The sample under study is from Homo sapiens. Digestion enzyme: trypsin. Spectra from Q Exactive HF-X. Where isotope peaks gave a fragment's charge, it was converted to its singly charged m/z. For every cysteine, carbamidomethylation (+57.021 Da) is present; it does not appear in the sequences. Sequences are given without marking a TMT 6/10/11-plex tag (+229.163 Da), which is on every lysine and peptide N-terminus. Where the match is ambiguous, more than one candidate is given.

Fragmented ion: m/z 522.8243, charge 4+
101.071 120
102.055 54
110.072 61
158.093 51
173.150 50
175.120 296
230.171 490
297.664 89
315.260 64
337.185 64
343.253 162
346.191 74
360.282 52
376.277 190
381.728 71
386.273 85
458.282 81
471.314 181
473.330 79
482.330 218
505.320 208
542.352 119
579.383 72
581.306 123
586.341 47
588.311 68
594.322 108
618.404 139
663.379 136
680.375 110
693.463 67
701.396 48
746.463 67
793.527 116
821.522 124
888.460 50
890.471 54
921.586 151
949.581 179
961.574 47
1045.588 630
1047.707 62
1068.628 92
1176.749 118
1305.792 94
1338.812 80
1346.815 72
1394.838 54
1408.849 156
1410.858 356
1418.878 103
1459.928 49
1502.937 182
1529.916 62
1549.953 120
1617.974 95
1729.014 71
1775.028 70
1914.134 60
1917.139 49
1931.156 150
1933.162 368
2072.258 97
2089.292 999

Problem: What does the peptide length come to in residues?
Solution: Its length is 12 residues.

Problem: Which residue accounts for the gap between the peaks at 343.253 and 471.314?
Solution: A residue mass of 128.059, that of glutamine (Q), matches the observed gap of 128.061.

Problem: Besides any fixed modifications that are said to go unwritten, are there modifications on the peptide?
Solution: Modifications to report: none.

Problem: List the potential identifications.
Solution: {"LQAQLEESKKAR": "99%"}

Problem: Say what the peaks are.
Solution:
- 101.071: imm(Q)
- 102.055: imm(E)
- 158.093: y1-NH3
- 175.120: y1
- 230.171: tag ion
- 315.260: a1
- 343.253: b1
- 471.314: b2
- 542.352: b3
- 1047.707: y5
- 1176.749: y6
- 1305.792: y7
- 1418.878: y8
- 1529.916: y9-NH3
- 1617.974: y10
- 1729.014: y11-NH3

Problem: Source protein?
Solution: Progesterone-induced-blocking factor 1 (PIBF1, Q8WXW3), residues 344 to 355.

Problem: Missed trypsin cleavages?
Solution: 2 missed, following K9 and K10.

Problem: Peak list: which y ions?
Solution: y1, y5, y6, y7, y8 and y10.